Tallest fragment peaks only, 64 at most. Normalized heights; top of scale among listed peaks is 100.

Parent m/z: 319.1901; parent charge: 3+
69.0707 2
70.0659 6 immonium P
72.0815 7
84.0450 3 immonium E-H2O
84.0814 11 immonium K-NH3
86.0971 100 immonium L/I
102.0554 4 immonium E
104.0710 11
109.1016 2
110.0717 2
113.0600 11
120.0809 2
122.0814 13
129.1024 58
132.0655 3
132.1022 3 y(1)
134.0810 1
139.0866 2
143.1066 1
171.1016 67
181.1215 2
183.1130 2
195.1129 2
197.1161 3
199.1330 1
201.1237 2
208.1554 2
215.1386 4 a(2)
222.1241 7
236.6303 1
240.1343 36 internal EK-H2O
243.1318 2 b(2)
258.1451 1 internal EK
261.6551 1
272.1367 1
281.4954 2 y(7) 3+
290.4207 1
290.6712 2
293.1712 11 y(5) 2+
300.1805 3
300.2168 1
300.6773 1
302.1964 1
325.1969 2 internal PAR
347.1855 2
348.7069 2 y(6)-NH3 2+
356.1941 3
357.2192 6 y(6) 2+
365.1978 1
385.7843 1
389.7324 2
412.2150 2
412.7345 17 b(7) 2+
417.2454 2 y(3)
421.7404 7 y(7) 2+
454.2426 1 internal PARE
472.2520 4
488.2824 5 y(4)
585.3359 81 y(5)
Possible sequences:
1) LEKPAREL: 99%
Elemental formula: C42H74N12O13
Calculated monoisotopic mass: 954.5498 Da
Precursor mass error: -1.4 ppm
Share of listed intensity explained: 57%
From protein: RNA polymerase II subunit A C-terminal domain phosphatase (CTDP1, Q9Y5B0)
Position in protein: 377-384
Organism: Homo sapiens
Precursor neutral mass: 954.548 Da

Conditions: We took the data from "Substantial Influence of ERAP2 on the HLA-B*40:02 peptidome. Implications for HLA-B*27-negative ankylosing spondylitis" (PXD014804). The biological source of the sample is Homo sapiens. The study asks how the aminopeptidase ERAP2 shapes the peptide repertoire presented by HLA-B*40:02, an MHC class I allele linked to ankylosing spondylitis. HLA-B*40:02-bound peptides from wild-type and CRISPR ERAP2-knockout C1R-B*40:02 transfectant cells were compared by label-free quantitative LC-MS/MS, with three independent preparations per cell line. Conditions of this sample: strain: HMy2.C1R transfected with HLA-B*40:02; material: B lymphoblastoid cells; extract: HLA class I-bound peptides (W6/32 immunoaffinity, acid elution). No protease step here; the peptides were measured undigested. Acquisition: HCD on Q Exactive.